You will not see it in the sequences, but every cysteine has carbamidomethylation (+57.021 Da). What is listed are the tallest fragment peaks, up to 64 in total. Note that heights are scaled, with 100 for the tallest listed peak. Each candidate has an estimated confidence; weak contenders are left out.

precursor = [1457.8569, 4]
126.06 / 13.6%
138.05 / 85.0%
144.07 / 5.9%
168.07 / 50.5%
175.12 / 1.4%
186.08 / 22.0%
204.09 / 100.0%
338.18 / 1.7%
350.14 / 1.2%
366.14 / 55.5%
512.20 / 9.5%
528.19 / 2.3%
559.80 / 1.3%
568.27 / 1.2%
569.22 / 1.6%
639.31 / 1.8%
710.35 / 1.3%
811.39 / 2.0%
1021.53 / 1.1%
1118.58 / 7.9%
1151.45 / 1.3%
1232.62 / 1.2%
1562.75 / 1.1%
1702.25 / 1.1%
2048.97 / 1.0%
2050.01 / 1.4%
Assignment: no reliable match

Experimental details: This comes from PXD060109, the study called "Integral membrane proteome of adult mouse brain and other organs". Sample: Mus musculus. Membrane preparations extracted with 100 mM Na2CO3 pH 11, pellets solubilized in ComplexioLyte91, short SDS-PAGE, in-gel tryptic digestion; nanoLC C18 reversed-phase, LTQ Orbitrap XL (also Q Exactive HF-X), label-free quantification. The sample: genotype: wild type; material: bladder; extract: integral membrane fraction (carbonate-extracted); time: adult. The enzyme used for digestion was trypsin.